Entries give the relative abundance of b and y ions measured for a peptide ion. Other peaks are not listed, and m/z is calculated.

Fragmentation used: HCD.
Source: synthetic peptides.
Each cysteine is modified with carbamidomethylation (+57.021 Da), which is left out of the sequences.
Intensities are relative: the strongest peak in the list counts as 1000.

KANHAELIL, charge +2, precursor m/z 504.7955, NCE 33
[
764.405;1000 <b7>
382.706;550 <b7^2+>
651.321;410 <b6>
326.164;400 <b6^2+>
132.102;270 <y1>
877.489;160 <b8>
245.186;150 <y2>
451.241;100 <b4>
439.248;80 <b8^2+>
261.643;50 <b5^2+>
522.278;50 <b5>
226.124;10 <b4^2+>
]

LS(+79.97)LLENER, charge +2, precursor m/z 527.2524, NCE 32
[
660.331;1000 <y5>
547.247;930 <y4>
773.415;360 <y6>
418.204;340 <y3>
175.119;250 <y1>
281.090;130 <b2>
330.669;120 <y5^2+>
940.414;80 <y7>
304.162;70 <y2>
394.174;30 <b3>
]

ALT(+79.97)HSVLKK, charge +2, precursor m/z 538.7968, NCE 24
[
147.113;1000 <y1>
802.386;500 <b7>
711.451;300 <y6>
446.736;250 <y7^2+>
574.392;250 <y5>
275.208;210 <y2>
366.142;190 <b3>
689.302;190 <b6>
388.292;170 <y3>
503.278;160 <y8^2+>
356.229;130 <y6^2+>
185.128;120 <b2>
465.744;100 <b8^2+>
503.201;90 <b4>
590.233;70 <b5>
892.465;70 <y7>
487.360;50 <y4>
]

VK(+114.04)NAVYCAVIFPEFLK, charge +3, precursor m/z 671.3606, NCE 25
[
893.513;1000 <y7>
780.429;870 <y6>
633.361;580 <y5>
1020.493;410 <b8>
626.362;340 <b5>
510.750;310 <b8^2+>
992.582;310 <y8>
1063.619;240 <y9>
789.425;220 <b6>
1119.562;220 <b9>
560.284;180 <b9^2+>
475.232;160 <b7^2+>
949.456;90 <b7>
527.294;80 <b4>
390.718;70 <y6^2+>
395.216;60 <b6^2+>
147.113;40 <y1>
407.265;40 <y3>
616.826;40 <b10^2+>
1223.649;40 <y10>
260.197;30 <y2>
447.260;30 <y7^2+>
612.328;30 <y10^2+>
690.361;30 <b11^2+>
1232.646;30 <b10>
313.685;20 <b5^2+>
317.184;20 <y5^2+>
536.308;20 <y4>
693.860;20 <y11^2+>
1386.713;20 <y11>
]